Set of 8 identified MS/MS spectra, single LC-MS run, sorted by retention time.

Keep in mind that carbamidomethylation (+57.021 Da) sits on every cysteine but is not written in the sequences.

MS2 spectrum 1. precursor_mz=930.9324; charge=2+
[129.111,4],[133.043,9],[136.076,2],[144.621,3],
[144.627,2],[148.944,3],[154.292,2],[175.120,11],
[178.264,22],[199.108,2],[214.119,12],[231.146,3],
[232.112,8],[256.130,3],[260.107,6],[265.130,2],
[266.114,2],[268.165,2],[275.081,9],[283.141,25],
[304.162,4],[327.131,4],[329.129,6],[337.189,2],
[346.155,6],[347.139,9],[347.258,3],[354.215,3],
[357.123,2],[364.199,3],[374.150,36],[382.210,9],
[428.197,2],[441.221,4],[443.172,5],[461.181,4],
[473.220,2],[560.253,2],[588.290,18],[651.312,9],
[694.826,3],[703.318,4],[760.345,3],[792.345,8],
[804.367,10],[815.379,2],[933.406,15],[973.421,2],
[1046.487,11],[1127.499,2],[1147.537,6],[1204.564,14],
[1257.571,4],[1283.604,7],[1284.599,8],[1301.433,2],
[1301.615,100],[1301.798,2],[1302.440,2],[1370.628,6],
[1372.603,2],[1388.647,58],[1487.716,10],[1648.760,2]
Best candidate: VNCVSPGTIETDFHER - 99%
Monoisotopic mass: 1859.8472 Da | Intensity explained: 76%
Peak identities:
[129.111,4] (n/a),[133.043,9] (Imm-C(cam)),[136.076,2] (n/a),[144.621,3] (n/a),
[144.627,2] (n/a),[148.944,3] (n/a),[154.292,2] (n/a),[175.120,11] (y1),
[178.264,22] (n/a),[199.108,2] (n/a),[214.119,12] (b2),[231.146,3] (n/a),
[232.112,8] (int. CV-CO),[256.130,3] (int. PGT),[260.107,6] (int. CV),[265.130,2] (n/a),
[266.114,2] (n/a),[268.165,2] (n/a),[275.081,9] (int. NC),[283.141,25] (n/a),
[304.162,4] (y2),[327.131,4] (n/a),[329.129,6] (int. CVS-H2O),[337.189,2] (n/a),
[346.155,6] (a3),[347.139,9] (int. CVS),[347.258,3] (n/a),[354.215,3] (n/a),
[357.123,2] (b3-NH3),[364.199,3] (n/a),[374.150,36] (b3),[382.210,9] (n/a),
[428.197,2] (n/a),[441.221,4] (y3),[443.172,5] (n/a),[461.181,4] (int. NCVS),
[473.220,2] (b4),[560.253,2] (b5),[588.290,18] (y4),[651.312,9] (y11 2+),
[694.826,3] (y12 2+),[703.318,4] (y5),[760.345,3] (n/a),[792.345,8] (n/a),
[804.367,10] (y6),[815.379,2] (b8),[933.406,15] (y7),[973.421,2] (n/a),
[1046.487,11] (y8),[1127.499,2] (n/a),[1147.537,6] (y9),[1204.564,14] (y10),
[1257.571,4] (n/a),[1283.604,7] (y11-H2O),[1284.599,8] (y11-NH3),[1301.433,2] (n/a),
[1301.615,100] (y11),[1301.798,2] (n/a),[1302.440,2] (n/a),[1370.628,6] (y12-H2O),
[1372.603,2] (n/a),[1388.647,58] (y12),[1487.716,10] (y13),[1648.760,2] (n/a)

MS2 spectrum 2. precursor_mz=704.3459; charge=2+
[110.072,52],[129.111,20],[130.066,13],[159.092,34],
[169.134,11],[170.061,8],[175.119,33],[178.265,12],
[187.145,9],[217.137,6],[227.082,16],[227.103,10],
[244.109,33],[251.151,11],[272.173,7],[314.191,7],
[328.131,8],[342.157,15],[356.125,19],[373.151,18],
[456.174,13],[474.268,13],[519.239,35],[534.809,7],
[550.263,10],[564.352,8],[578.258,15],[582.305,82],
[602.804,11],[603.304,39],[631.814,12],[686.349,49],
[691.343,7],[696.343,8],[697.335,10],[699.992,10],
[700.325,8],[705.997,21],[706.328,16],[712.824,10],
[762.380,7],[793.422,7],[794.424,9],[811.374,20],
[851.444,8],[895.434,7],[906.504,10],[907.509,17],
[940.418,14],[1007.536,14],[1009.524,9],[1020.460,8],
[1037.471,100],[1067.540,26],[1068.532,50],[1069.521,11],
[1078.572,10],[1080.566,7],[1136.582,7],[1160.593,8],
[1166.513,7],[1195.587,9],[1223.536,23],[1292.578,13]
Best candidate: FGHCLNDLLYR - 90%
Monoisotopic mass: 1406.6765 Da | Intensity explained: 11%
Peak identities:
[110.072,52] (Imm-H),[129.111,20] (n/a),[130.066,13] (n/a),[159.092,34] (n/a),
[169.134,11] (n/a),[170.061,8] (n/a),[175.119,33] (y1),[178.265,12] (n/a),
[187.145,9] (n/a),[217.137,6] (n/a),[227.082,16] (n/a),[227.103,10] (n/a),
[244.109,33] (n/a),[251.151,11] (n/a),[272.173,7] (n/a),[314.191,7] (n/a),
[328.131,8] (n/a),[342.157,15] (b3),[356.125,19] (n/a),[373.151,18] (n/a),
[456.174,13] (n/a),[474.268,13] (n/a),[519.239,35] (n/a),[534.809,7] (n/a),
[550.263,10] (n/a),[564.352,8] (y4),[578.258,15] (n/a),[582.305,82] (n/a),
[602.804,11] (n/a),[603.304,39] (n/a),[631.814,12] (n/a),[686.349,49] (n/a),
[691.343,7] (n/a),[696.343,8] (n/a),[697.335,10] (n/a),[699.992,10] (n/a),
[700.325,8] (n/a),[705.997,21] (n/a),[706.328,16] (n/a),[712.824,10] (n/a),
[762.380,7] (n/a),[793.422,7] (y6),[794.424,9] (n/a),[811.374,20] (n/a),
[851.444,8] (n/a),[895.434,7] (n/a),[906.504,10] (y7),[907.509,17] (n/a),
[940.418,14] (n/a),[1007.536,14] (n/a),[1009.524,9] (n/a),[1020.460,8] (n/a),
[1037.471,100] (n/a),[1067.540,26] (n/a),[1068.532,50] (n/a),[1069.521,11] (n/a),
[1078.572,10] (n/a),[1080.566,7] (n/a),[1136.582,7] (n/a),[1160.593,8] (n/a),
[1166.513,7] (n/a),[1195.587,9] (n/a),[1223.536,23] (n/a),[1292.578,13] (n/a)
Apparently also in the isolation window: WGEPENDPYFR/2 at m/z 705.31, with 244.109 (b2), 373.151 (b3), 582.305 (y4), 697.335 (y5), 811.374 (y6), 940.418 (y7), 1037.471 (y8), 1166.513 (y9), 1223.536 (y10)

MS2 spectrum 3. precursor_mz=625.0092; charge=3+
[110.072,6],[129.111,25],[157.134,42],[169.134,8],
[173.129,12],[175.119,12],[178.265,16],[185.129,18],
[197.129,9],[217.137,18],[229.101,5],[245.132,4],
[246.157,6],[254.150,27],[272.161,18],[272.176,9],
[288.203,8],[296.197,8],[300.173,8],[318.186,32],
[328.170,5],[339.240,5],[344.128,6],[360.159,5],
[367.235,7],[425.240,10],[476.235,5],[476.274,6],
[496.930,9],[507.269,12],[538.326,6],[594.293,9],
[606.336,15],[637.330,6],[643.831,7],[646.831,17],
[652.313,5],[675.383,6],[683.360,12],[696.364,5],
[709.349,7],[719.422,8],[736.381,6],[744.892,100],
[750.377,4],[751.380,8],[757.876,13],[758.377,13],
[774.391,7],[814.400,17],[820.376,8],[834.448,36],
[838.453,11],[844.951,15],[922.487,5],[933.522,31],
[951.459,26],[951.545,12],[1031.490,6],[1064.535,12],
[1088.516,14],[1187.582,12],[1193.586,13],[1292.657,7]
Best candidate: AISIPVVELHMSNVHAR - 99%
Monoisotopic mass: 1872.0040 Da | Intensity explained: 49%
Peak identities:
[110.072,6] (Imm-H),[129.111,25] (n/a),[157.134,42] (a2),[169.134,8] (int. PV-CO),
[173.129,12] (n/a),[175.119,12] (y1),[178.265,16] (n/a),[185.129,18] (b2),
[197.129,9] (int. PV),[217.137,18] (n/a),[229.101,5] (n/a),[245.132,4] (n/a),
[246.157,6] (y2),[254.150,27] (b3-H2O),[272.161,18] (b3),[272.176,9] (n/a),
[288.203,8] (n/a),[296.197,8] (int. PVV),[300.173,8] (n/a),[318.186,32] (n/a),
[328.170,5] (n/a),[339.240,5] (n/a),[344.128,6] (n/a),[360.159,5] (n/a),
[367.235,7] (b4-H2O),[425.240,10] (int. PVVE),[476.235,5] (y8 2+),[476.274,6] (n/a),
[496.930,9] (n/a),[507.269,12] (n/a),[538.326,6] (int. PVVEL),[594.293,9] (n/a),
[606.336,15] (n/a),[637.330,6] (n/a),[643.831,7] (n/a),[646.831,17] (y11 2+),
[652.313,5] (n/a),[675.383,6] (int. PVVELH),[683.360,12] (y6),[696.364,5] (n/a),
[709.349,7] (n/a),[719.422,8] (n/a),[736.381,6] (y13-NH3 2+),[744.892,100] (y13 2+),
[750.377,4] (n/a),[751.380,8] (n/a),[757.876,13] (n/a),[758.377,13] (n/a),
[774.391,7] (n/a),[814.400,17] (y7),[820.376,8] (n/a),[834.448,36] (n/a),
[838.453,11] (n/a),[844.951,15] (y15 2+),[922.487,5] (n/a),[933.522,31] (n/a),
[951.459,26] (y8),[951.545,12] (n/a),[1031.490,6] (n/a),[1064.535,12] (y9),
[1088.516,14] (n/a),[1187.582,12] (n/a),[1193.586,13] (y10),[1292.657,7] (y11)

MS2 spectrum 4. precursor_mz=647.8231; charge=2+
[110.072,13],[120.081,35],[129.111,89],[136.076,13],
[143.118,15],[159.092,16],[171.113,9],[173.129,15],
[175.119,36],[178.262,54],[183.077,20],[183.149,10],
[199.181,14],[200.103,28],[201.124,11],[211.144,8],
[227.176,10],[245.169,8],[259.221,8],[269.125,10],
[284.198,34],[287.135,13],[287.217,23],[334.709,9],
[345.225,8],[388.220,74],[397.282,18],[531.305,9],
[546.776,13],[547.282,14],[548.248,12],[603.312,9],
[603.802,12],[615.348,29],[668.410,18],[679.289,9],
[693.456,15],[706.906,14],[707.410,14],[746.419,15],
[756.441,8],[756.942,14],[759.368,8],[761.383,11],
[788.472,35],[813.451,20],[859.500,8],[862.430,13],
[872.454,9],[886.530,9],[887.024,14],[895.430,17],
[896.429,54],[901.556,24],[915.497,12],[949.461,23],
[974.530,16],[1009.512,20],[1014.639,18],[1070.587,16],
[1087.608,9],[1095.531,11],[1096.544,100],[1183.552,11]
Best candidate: AQSLGCFWGIR - 99%
Monoisotopic mass: 1293.6288 Da | Intensity explained: 15%
Peak identities:
[110.072,13] (n/a),[120.081,35] (Imm-F),[129.111,89] (n/a),[136.076,13] (n/a),
[143.118,15] (n/a),[159.092,16] (Imm-W),[171.113,9] (n/a),[173.129,15] (n/a),
[175.119,36] (y1),[178.262,54] (n/a),[183.077,20] (b2-NH3),[183.149,10] (n/a),
[199.181,14] (n/a),[200.103,28] (b2),[201.124,11] (n/a),[211.144,8] (n/a),
[227.176,10] (n/a),[245.169,8] (n/a),[259.221,8] (n/a),[269.125,10] (b3-H2O),
[284.198,34] (n/a),[287.135,13] (b3),[287.217,23] (n/a),[334.709,9] (n/a),
[345.225,8] (y3),[388.220,74] (n/a),[397.282,18] (n/a),[531.305,9] (y4),
[546.776,13] (n/a),[547.282,14] (n/a),[548.248,12] (n/a),[603.312,9] (n/a),
[603.802,12] (n/a),[615.348,29] (n/a),[668.410,18] (n/a),[679.289,9] (n/a),
[693.456,15] (n/a),[706.906,14] (n/a),[707.410,14] (n/a),[746.419,15] (n/a),
[756.441,8] (n/a),[756.942,14] (n/a),[759.368,8] (n/a),[761.383,11] (n/a),
[788.472,35] (n/a),[813.451,20] (n/a),[859.500,8] (n/a),[862.430,13] (n/a),
[872.454,9] (n/a),[886.530,9] (n/a),[887.024,14] (n/a),[895.430,17] (y7),
[896.429,54] (n/a),[901.556,24] (n/a),[915.497,12] (n/a),[949.461,23] (n/a),
[974.530,16] (n/a),[1009.512,20] (n/a),[1014.639,18] (n/a),[1070.587,16] (n/a),
[1087.608,9] (n/a),[1095.531,11] (n/a),[1096.544,100] (n/a),[1183.552,11] (n/a)

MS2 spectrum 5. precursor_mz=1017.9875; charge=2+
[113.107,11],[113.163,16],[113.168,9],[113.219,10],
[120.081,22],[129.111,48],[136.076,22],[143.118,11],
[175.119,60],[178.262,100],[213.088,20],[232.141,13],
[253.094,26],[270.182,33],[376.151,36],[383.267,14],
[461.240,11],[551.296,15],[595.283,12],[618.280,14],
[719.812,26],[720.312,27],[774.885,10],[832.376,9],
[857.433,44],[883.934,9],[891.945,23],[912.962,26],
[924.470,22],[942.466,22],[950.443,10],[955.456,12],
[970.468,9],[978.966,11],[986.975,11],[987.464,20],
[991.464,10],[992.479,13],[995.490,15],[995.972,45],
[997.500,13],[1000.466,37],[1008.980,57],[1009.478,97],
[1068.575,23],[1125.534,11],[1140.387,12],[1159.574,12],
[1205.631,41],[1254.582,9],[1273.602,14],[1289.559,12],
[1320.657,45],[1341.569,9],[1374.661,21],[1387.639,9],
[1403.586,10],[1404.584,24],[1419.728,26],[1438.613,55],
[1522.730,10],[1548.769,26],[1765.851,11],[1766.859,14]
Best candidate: GIVLVDPPFEEEDEYQR - 90%
Monoisotopic mass: 2033.9582 Da | Intensity explained: 30%
Peak identities:
[113.107,11] (n/a),[113.163,16] (n/a),[113.168,9] (n/a),[113.219,10] (n/a),
[120.081,22] (Imm-F),[129.111,48] (n/a),[136.076,22] (Imm-Y),[143.118,11] (a2),
[175.119,60] (y1),[178.262,100] (n/a),[213.088,20] (n/a),[232.141,13] (n/a),
[253.094,26] (n/a),[270.182,33] (b3),[376.151,36] (n/a),[383.267,14] (b4),
[461.240,11] (n/a),[551.296,15] (n/a),[595.283,12] (y4),[618.280,14] (n/a),
[719.812,26] (y11 2+),[720.312,27] (y11 2+ isotope),[774.885,10] (n/a),[832.376,9] (n/a),
[857.433,44] (n/a),[883.934,9] (n/a),[891.945,23] (n/a),[912.962,26] (n/a),
[924.470,22] (n/a),[942.466,22] (n/a),[950.443,10] (n/a),[955.456,12] (n/a),
[970.468,9] (n/a),[978.966,11] (n/a),[986.975,11] (n/a),[987.464,20] (n/a),
[991.464,10] (n/a),[992.479,13] (n/a),[995.490,15] (n/a),[995.972,45] (n/a),
[997.500,13] (n/a),[1000.466,37] (n/a),[1008.980,57] (p-H2O 2+),[1009.478,97] (p-NH3 2+),
[1068.575,23] (n/a),[1125.534,11] (n/a),[1140.387,12] (n/a),[1159.574,12] (n/a),
[1205.631,41] (n/a),[1254.582,9] (n/a),[1273.602,14] (n/a),[1289.559,12] (n/a),
[1320.657,45] (n/a),[1341.569,9] (y10),[1374.661,21] (n/a),[1387.639,9] (n/a),
[1403.586,10] (n/a),[1404.584,24] (n/a),[1419.728,26] (n/a),[1438.613,55] (y11),
[1522.730,10] (n/a),[1548.769,26] (n/a),[1765.851,11] (n/a),[1766.859,14] (n/a)

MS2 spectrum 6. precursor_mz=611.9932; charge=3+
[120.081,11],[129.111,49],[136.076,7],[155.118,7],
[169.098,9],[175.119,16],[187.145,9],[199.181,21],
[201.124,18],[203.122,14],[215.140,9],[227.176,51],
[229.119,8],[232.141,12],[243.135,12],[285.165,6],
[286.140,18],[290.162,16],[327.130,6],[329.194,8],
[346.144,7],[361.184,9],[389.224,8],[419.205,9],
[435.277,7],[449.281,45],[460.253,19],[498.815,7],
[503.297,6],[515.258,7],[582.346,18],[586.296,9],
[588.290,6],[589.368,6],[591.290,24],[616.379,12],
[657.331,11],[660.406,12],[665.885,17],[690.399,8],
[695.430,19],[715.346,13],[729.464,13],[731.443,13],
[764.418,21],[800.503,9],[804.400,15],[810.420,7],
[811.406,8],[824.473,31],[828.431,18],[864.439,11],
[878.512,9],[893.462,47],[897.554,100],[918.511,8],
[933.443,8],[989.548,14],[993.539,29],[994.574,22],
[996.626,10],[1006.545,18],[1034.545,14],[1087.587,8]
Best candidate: LTLGTWQGLYLFEHR - 90%
Monoisotopic mass: 1832.9574 Da | Intensity explained: 9%
Peak identities:
[120.081,11] (Imm-F),[129.111,49] (n/a),[136.076,7] (Imm-Y),[155.118,7] (n/a),
[169.098,9] (n/a),[175.119,16] (y1),[187.145,9] (a2),[199.181,21] (n/a),
[201.124,18] (n/a),[203.122,14] (n/a),[215.140,9] (b2),[227.176,51] (n/a),
[229.119,8] (n/a),[232.141,12] (n/a),[243.135,12] (n/a),[285.165,6] (n/a),
[286.140,18] (n/a),[290.162,16] (n/a),[327.130,6] (n/a),[329.194,8] (n/a),
[346.144,7] (n/a),[361.184,9] (n/a),[389.224,8] (n/a),[419.205,9] (n/a),
[435.277,7] (n/a),[449.281,45] (n/a),[460.253,19] (n/a),[498.815,7] (n/a),
[503.297,6] (n/a),[515.258,7] (n/a),[582.346,18] (n/a),[586.296,9] (n/a),
[588.290,6] (y4),[589.368,6] (n/a),[591.290,24] (n/a),[616.379,12] (n/a),
[657.331,11] (n/a),[660.406,12] (n/a),[665.885,17] (n/a),[690.399,8] (n/a),
[695.430,19] (n/a),[715.346,13] (n/a),[729.464,13] (n/a),[731.443,13] (n/a),
[764.418,21] (n/a),[800.503,9] (n/a),[804.400,15] (n/a),[810.420,7] (y13 2+),
[811.406,8] (n/a),[824.473,31] (n/a),[828.431,18] (n/a),[864.439,11] (y6),
[878.512,9] (n/a),[893.462,47] (n/a),[897.554,100] (n/a),[918.511,8] (n/a),
[933.443,8] (n/a),[989.548,14] (n/a),[993.539,29] (n/a),[994.574,22] (n/a),
[996.626,10] (n/a),[1006.545,18] (n/a),[1034.545,14] (y8),[1087.587,8] (n/a)
Apparently also in the isolation window: LLVPAIINLTR/2 at m/z 611.90, with 227.176 (b2), 503.297 (y4), 616.379 (y5), 729.464 (y6), 800.503 (y7), 897.554 (y8), 996.626 (y9)

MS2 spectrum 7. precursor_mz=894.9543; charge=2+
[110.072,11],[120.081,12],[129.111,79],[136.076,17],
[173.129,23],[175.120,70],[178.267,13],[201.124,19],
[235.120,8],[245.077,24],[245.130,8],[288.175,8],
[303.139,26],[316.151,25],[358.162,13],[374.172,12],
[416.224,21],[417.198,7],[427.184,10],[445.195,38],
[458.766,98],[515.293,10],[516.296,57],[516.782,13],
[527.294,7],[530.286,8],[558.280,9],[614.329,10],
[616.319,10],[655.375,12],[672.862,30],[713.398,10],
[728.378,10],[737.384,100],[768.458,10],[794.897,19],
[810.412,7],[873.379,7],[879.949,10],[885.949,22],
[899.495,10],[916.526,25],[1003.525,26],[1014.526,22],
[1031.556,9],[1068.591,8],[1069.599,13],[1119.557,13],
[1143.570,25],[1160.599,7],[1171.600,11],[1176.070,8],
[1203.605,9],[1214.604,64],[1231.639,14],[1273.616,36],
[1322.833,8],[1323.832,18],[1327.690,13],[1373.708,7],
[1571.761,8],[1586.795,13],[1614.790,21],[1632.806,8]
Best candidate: SLDEIAEDMLRPMLR - 99%
Monoisotopic mass: 1787.8910 Da | Intensity explained: 68%
Peak identities:
[110.072,11] (n/a),[120.081,12] (n/a),[129.111,79] (n/a),[136.076,17] (n/a),
[173.129,23] (a2),[175.120,70] (y1),[178.267,13] (n/a),[201.124,19] (b2),
[235.120,8] (n/a),[245.077,24] (int. DE),[245.130,8] (n/a),[288.175,8] (n/a),
[303.139,26] (n/a),[316.151,25] (b3),[358.162,13] (int. LDE),[374.172,12] (n/a),
[416.224,21] (n/a),[417.198,7] (a4),[427.184,10] (b4-H2O),[445.195,38] (b4),
[458.766,98] (y7 2+),[515.293,10] (n/a),[516.296,57] (y4),[516.782,13] (n/a),
[527.294,7] (n/a),[530.286,8] (a5),[558.280,9] (b5),[614.329,10] (n/a),
[616.319,10] (y10 2+),[655.375,12] (y5-NH3),[672.862,30] (y11 2+),[713.398,10] (n/a),
[728.378,10] (y12-H2O 2+),[737.384,100] (y12 2+),[768.458,10] (y6-NH3),[794.897,19] (y13 2+),
[810.412,7] (n/a),[873.379,7] (b8),[879.949,10] (n/a),[885.949,22] (p-H2O 2+),
[899.495,10] (y7-NH3),[916.526,25] (y7),[1003.525,26] (n/a),[1014.526,22] (y8-NH3),
[1031.556,9] (y8),[1068.591,8] (n/a),[1069.599,13] (n/a),[1119.557,13] (n/a),
[1143.570,25] (y9-NH3),[1160.599,7] (y9),[1171.600,11] (n/a),[1176.070,8] (n/a),
[1203.605,9] (n/a),[1214.604,64] (y10-NH3),[1231.639,14] (y10),[1273.616,36] (b11),
[1322.833,8] (n/a),[1323.832,18] (n/a),[1327.690,13] (y11-NH3),[1373.708,7] (n/a),
[1571.761,8] (y13-NH3),[1586.795,13] (a14),[1614.790,21] (b14),[1632.806,8] (n/a)

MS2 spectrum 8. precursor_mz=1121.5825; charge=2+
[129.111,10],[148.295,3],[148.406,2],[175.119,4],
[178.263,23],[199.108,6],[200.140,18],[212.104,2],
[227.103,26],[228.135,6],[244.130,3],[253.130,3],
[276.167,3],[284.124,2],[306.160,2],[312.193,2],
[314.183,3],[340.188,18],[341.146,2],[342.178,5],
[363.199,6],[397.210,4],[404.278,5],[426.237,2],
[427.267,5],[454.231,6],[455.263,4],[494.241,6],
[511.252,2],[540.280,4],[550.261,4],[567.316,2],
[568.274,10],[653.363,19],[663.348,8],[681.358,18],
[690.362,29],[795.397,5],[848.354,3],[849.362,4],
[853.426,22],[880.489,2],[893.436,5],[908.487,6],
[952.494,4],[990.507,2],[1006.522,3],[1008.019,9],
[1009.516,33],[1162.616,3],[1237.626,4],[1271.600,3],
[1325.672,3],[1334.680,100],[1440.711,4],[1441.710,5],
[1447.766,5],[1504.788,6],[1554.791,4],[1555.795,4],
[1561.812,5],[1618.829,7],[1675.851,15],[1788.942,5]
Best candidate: NIPELGGGGLPDIGVYPVMSTR - 99%
Monoisotopic mass: 2241.1464 Da | Intensity explained: 75%
Peak identities:
[129.111,10] (n/a),[148.295,3] (n/a),[148.406,2] (n/a),[175.119,4] (y1),
[178.263,23] (n/a),[199.108,6] (int. PE-CO),[200.140,18] (a2),[212.104,2] (n/a),
[227.103,26] (int. PE),[228.135,6] (b2),[244.130,3] (n/a),[253.130,3] (n/a),
[276.167,3] (y2),[284.124,2] (n/a),[306.160,2] (n/a),[312.193,2] (n/a),
[314.183,3] (n/a),[340.188,18] (int. IPE),[341.146,2] (n/a),[342.178,5] (n/a),
[363.199,6] (y3),[397.210,4] (int. PELG),[404.278,5] (n/a),[426.237,2] (a4),
[427.267,5] (n/a),[454.231,6] (b4),[455.263,4] (n/a),[494.241,6] (y4),
[511.252,2] (int. PELGGG),[540.280,4] (n/a),[550.261,4] (n/a),[567.316,2] (b5),
[568.274,10] (n/a),[653.363,19] (a7),[663.348,8] (b7-H2O),[681.358,18] (b7),
[690.362,29] (y6),[795.397,5] (b9),[848.354,3] (n/a),[849.362,4] (n/a),
[853.426,22] (y7),[880.489,2] (a10),[893.436,5] (n/a),[908.487,6] (b10),
[952.494,4] (y8),[990.507,2] (n/a),[1006.522,3] (n/a),[1008.019,9] (y20 2+),
[1009.516,33] (y9),[1162.616,3] (n/a),[1237.626,4] (y11),[1271.600,3] (n/a),
[1325.672,3] (n/a),[1334.680,100] (y12),[1440.711,4] (n/a),[1441.710,5] (n/a),
[1447.766,5] (y13),[1504.788,6] (y14),[1554.791,4] (n/a),[1555.795,4] (n/a),
[1561.812,5] (y15),[1618.829,7] (y16),[1675.851,15] (y17),[1788.942,5] (y18)

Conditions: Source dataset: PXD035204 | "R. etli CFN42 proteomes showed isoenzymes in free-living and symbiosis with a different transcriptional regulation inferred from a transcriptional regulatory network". Taxon: Rhizobium etli CFN 42. Enzyme used for proteolysis: trypsin. Mass spectrometer: LTQ. Fragmentation method: HCD.